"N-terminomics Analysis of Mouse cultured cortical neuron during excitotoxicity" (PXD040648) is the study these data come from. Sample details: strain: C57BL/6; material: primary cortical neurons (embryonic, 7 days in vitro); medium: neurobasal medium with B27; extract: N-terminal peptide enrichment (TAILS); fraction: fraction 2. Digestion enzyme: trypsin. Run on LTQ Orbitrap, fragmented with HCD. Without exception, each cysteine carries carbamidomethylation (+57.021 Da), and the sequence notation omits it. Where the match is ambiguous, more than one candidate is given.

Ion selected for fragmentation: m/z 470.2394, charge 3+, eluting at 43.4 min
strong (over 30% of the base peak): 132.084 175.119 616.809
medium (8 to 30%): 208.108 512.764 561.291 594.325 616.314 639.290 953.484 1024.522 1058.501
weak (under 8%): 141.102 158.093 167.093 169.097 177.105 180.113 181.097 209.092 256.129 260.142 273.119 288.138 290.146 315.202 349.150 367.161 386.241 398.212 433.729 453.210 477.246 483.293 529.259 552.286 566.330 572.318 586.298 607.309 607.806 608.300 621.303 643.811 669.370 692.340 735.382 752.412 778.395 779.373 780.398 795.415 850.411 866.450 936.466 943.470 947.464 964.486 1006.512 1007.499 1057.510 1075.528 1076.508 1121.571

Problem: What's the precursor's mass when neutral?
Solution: Mass (neutral) 1407.696 Da, computed as (m/z − 1.00728) × 3.

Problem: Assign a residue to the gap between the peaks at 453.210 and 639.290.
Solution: The peaks are 186.080 apart, matching tryptophan (W) with residue mass 186.079.

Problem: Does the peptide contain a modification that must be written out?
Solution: Yes (dimethylation on the N-terminus and dimethylation on K7).

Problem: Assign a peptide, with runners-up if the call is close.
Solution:
1. [+28.0313]-MQPASAK[+28.0313]WYDR (good, 90%)

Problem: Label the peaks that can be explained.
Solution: 132.08 [a1+] | 141.10 [int. PA-CO] | 158.09 [y1-NH3+] | 169.10 [int. PA] | 175.12 [y1+] | 256.13 [int. PAS] | 260.14 [a2+] | 273.12 [y2-NH3+] | 288.14 [b2+] | 290.15 [y2+] | 315.20 [int. SAK[+28.0313]] | 386.24 [int. ASAK[+28.0313]] | 398.21 [y5++] | 433.73 [y6++] | 453.21 [y3+] | 477.25 [y7++] | 483.29 [int. PASAK[+28.0313]] | 512.76 [y8++] | 552.29 [y9-H2O++] | 561.29 [y9++] | 616.31 [y10-H2O++] | 616.81 [y10-NH3++] | 621.30 [int. K[+28.0313]WYD] | 639.29 [y4+] | 669.37 [int. PASAK[+28.0313]W] | 752.41 [b7-H2O+] | 778.40 [y5-NH3+] | 795.42 [y5+] | 866.45 [y6+] | 936.47 [y7-NH3+] | 953.48 [y7+] | 1006.51 [y8-H2O+] | 1007.50 [y8-NH3+] | 1024.52 [y8+] | 1121.57 [y9+]

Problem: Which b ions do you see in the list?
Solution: b2.

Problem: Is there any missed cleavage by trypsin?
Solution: No site was missed.

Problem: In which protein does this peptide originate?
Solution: Prostaglandin E synthase 3 (Ptges3, Q9R0Q7), residues 1 to 11.

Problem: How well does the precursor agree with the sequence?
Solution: The error is -0.4 ppm, given a calculated m/z of 470.2396.